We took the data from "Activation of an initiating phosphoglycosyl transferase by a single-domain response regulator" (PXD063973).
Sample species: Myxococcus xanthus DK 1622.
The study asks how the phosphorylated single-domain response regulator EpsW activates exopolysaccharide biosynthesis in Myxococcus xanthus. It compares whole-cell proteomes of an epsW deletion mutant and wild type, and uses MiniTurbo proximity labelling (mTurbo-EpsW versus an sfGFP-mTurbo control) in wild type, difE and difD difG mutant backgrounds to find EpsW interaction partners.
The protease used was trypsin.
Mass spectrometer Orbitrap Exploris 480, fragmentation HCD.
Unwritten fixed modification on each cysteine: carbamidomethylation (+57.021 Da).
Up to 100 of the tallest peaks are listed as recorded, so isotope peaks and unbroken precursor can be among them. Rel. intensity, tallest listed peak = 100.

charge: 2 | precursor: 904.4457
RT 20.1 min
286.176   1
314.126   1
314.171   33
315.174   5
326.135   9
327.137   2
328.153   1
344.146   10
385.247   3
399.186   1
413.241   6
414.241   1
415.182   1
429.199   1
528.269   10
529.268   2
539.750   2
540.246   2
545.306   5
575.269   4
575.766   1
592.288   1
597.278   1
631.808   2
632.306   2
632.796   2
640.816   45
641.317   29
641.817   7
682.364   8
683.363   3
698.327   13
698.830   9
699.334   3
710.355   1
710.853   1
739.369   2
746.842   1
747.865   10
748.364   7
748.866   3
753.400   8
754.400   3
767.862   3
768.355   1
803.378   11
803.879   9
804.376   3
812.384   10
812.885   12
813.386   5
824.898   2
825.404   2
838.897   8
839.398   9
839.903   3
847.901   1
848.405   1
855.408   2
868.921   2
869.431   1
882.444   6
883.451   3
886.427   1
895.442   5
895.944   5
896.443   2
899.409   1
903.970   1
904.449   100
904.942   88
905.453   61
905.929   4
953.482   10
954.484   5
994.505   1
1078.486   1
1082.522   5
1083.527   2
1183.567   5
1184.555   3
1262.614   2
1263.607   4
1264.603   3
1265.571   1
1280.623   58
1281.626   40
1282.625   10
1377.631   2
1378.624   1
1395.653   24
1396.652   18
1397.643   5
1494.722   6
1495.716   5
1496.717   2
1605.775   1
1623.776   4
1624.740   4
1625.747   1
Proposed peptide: AIEVDPTEAEAHRDAAL (very high)
Modifications: none
Precursor error: +1.1 ppm
Explained intensity: 76%
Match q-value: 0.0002
Residues whose order the peaks leave open: none
Fragment ions: 545.306 y5, 682.364 y6, 753.400 y7, 882.444 y8, 953.482 y9, 1082.522 y10, 1183.567 y11, 592.288 y11^2, 1280.623 y12, 640.816 y12^2, 1395.653 y13, 698.327 y13^2, 1494.722 y14, 747.865 y14^2, 1623.776 y15, 812.384 y15^2, 868.921 y16^2, 314.171 b3, 413.241 b4, 528.269 b5, 855.408 b8, 710.355 b13^2, 767.862 b14^2, 803.378 b15^2, 838.897 b16^2, 1262.614 y12-H2O, 631.808 y12-H2O^2, 1377.631 y13-H2O, 286.176 a3, 385.247 a4, 895.442 parent-H2O^2, 904.449 parent^2, 326.135 internal-EVD-H2O, 328.153 internal-PTE, 344.146 internal-EVD, 399.186 internal-PTEA, 315.174 b3+i, 327.137 internal-EVD-H2O+i, 414.241 b4+i, 529.268 b5+i, 632.306 y12-H2O^2+i, 641.317 y12^2+i, 641.817 y12^2+2i, 683.363 y6+i, 698.830 y13^2+i, 699.334 y13^2+2i, 710.853 b13^2+i, 748.364 y14^2+i, 748.866 y14^2+2i, 754.400 y7+i, 803.879 b15^2+i, 804.376 b15^2+2i, 812.885 y15^2+i, 813.386 y15^2+2i, 839.398 b16^2+i, 839.903 b16^2+2i, 883.451 y8+i, 895.944 parent-H2O^2+i, 896.443 parent-H2O^2+2i, 954.484 y9+i, 1083.527 y10+i, 1281.626 y12+i, 1282.625 y12+2i, 1378.624 y13-H2O+i, 1396.652 y13+i, 1397.643 y13+2i, 1495.716 y14+i, 1496.717 y14+2i